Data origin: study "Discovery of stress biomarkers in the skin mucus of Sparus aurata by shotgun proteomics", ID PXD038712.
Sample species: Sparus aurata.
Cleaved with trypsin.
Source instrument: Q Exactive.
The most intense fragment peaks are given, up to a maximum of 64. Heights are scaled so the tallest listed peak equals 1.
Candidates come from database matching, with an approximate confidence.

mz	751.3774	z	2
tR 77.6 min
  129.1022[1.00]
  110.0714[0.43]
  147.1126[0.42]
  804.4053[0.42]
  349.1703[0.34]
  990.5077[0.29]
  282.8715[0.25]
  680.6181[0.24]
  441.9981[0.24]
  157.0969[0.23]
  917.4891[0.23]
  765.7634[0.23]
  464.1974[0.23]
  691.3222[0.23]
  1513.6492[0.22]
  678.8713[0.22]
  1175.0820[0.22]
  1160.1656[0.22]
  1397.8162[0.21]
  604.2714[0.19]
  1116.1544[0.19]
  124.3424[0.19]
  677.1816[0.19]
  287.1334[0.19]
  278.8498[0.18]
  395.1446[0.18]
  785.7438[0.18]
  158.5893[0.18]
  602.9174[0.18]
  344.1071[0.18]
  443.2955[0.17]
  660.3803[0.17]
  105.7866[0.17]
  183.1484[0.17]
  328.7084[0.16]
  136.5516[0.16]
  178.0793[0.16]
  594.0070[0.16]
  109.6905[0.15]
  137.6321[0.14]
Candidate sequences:
- GVDGQQLLNLDSDK (secure, 99%)
Modified residues: none
Molecular formula: C62H104N18O25
Intensity explained: 33%
Bonds covered: 7 of 13
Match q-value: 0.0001
Taxon: Sparus aurata
Precursor neutral mass: 1500.740 Da
Matched peaks: y(1) (147.1126), y(3) (349.1703), y(4) (464.1974), y(6) (691.3222), y(7) (804.4053), y(8) (917.4891), b(2) (157.0969), a(2) (129.1022)